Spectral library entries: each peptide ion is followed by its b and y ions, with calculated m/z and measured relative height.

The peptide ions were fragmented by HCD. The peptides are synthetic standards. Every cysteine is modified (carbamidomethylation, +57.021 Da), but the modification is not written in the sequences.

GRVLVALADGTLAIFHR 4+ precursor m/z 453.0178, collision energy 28
175.119	170	y1
286.669	20	y4++
298.698	50	b6++
312.178	50	y2
313.198	30	b3
355.240	30	b7++
426.282	300	b4
429.253	30	y7++
457.764	220	y8++
459.246	430	y3
515.277	230	y9++
525.351	340	b5
550.796	480	y10++
572.330	380	y4
596.388	999	b6
607.338	100	y11++
642.857	40	y12++
643.367	689	y5
709.472	280	b7
756.452	270	y6
857.499	50	y7
914.521	110	y8
1029.548	50	y9
1100.585	30	y10

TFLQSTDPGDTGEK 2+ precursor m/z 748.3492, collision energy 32
147.113	30	y1
249.123	539	b2
333.177	40	y3
352.167	20	y7++
362.207	100	b3
434.225	160	y4
490.266	30	b4
549.251	20	y5
567.749	10	y11++
606.273	40	y6
703.326	999	y7
818.353	100	y8
919.400	120	y9
1006.432	380	y10
1134.491	80	y11
1247.575	70	y12

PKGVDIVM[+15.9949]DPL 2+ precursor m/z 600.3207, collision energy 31
132.102	20	y1
226.155	50	b2
229.155	999	y2
344.182	190	y3
382.245	50	b4
486.247	130	b9++
491.217	40	y4
497.272	110	b5
610.356	180	b6
709.424	180	b7
856.460	90	b8
971.487	320	b9
1102.581	20	y10

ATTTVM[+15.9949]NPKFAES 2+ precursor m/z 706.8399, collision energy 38
106.050	370	y1
173.092	959	b2
235.092	140	y2
274.140	30	b3
453.198	90	y4
470.216	120	y8++
474.256	50	b5
581.293	210	y5
621.291	30	b6
671.321	50	y12++
678.346	999	y6
735.334	30	b7
792.389	140	y7
939.424	190	y8
1038.492	70	y9
1107.550	30	b10
1139.540	40	y10
1240.588	20	y11

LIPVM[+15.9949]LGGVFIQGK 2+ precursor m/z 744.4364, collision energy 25
204.134	10	y2
227.175	20	b2
332.193	10	y3
533.292	20	y10++
592.345	10	y5
631.352	999	y12++
687.894	10	y13++
748.435	10	y7
805.457	40	y8
918.541	20	y9
1065.576	30	y10
1261.697	50	y12

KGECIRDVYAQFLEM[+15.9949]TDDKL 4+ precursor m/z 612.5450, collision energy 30
132.102	100	y1
260.197	70	y2
287.141	20	b7+++
369.671	30	y6++
375.224	80	y3
398.197	20	b10+++
430.208	20	b7++
434.192	20	y7++
440.884	10	b11+++
479.742	50	b8++
490.251	90	y4
490.734	40	y8++
561.274	210	b9++
564.268	20	y9++
588.281	20	b5
591.298	120	y5
596.793	340	b10++
653.310	40	b16+++
660.822	999	b11++
734.356	589	b12++
738.334	170	y6
790.898	110	b13++
855.419	60	b14++
859.409	10	b7
867.376	300	y7
928.937	10	b15++
958.477	10	b8
980.461	80	y8
1121.541	10	b9
1127.529	30	y9
1192.578	30	b10
1320.636	20	b11